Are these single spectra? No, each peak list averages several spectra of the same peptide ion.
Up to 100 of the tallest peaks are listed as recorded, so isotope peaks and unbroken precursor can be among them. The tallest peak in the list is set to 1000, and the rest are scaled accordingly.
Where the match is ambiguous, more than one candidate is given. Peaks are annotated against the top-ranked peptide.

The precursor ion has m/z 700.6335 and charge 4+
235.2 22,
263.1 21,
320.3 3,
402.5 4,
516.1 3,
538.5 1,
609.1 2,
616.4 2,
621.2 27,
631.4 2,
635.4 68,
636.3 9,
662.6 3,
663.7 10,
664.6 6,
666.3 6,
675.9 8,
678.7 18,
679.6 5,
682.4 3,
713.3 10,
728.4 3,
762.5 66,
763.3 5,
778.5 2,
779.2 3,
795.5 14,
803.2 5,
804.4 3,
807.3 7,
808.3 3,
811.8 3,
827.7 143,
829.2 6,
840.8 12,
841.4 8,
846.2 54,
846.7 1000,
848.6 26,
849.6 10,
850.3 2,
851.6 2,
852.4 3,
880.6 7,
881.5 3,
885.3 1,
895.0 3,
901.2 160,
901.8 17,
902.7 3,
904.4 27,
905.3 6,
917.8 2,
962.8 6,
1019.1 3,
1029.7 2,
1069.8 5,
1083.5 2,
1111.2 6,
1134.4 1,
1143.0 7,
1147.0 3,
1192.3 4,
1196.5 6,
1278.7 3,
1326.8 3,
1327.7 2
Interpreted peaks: 762.5 y20^3, 846.7 y23^3 +GPV, 901.2 y24^3 +Y, 263.1 b2 +VY, 235.2 a2, 635.4 a6, 827.7 y22^3 or b15-H2O^2
Ranking:
1) VYGPVFTLYFGTKPTVILHGYEAVK (90%)
Mods: none | Formula: C137H203N29O34 | Calculated monoisotopic mass: 2798.5047 Da | Intensity explained: 78% | Protein: Cytochrome P450 2C6 (Cyp2c6, P05178) | Position in protein: 60-84

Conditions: Organism: Rattus norvegicus. For these spectra the fragmentation method was CID. The fragment scans are low resolution (about ±0.5 m/z).